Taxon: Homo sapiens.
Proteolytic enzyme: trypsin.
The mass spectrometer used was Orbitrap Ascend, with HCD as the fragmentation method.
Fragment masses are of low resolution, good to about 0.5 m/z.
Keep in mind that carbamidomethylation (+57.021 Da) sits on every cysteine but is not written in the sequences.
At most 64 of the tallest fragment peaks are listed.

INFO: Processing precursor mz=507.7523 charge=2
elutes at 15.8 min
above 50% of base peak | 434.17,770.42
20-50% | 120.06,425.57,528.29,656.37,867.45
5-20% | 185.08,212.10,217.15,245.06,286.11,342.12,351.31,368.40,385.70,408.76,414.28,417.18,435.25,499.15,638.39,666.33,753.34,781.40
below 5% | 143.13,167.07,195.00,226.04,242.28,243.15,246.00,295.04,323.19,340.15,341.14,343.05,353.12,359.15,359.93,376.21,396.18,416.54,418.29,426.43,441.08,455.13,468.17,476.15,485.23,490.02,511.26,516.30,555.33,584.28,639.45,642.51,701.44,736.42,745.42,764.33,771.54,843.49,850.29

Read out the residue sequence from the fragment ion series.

Converting the precursor at m/z 507.7523 (2+) to neutral mass gives 1013.490 Da.

Take water plus a proton (19.018) as the start and read the y series from the C-terminus:
y 185.08: +166.06 = residues not identified by this step
y 286.11: +101.03 = T
y 414.28: +128.17 = K/Q
y 528.29: +114.01 = N
y 656.37: +128.08 = K/Q
y 770.42: +114.05 = N
y 867.45: +97.03 = P
Taking the last y ion from MH+ leaves 147.05 = F

b ladder from the N-terminus, baseline proton = 1.007:
b2 245.06: +244.05 = a gap consistent with D + E, or F + P, or L/I + M, or M(+15.99) + P
b3 359.15: +114.09 = N

These steps get as far as FPN(K/Q)N(K/Q)T{166.06}, leaving the gaps open.

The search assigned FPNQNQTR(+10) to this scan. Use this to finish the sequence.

- R(+10): calculated 166.109, observed 166.06
The peptide's calculated mass is 1013.492 Da.

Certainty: 0.99
Ions assigned: 434.17 = y7^2; 770.42 = y6; 656.37 = y5; 867.45 = y7; 528.29 = y4; 286.11 = y2; 217.15 = a2; 185.08 = y1; 753.34 = y6-17; 414.28 = y3; 245.06 = b2; 342.12 = b3-17; 638.39 = y5-18; 511.26 = y4-17; 771.54 = y6+i; 359.15 = b3; 584.28 = b5-17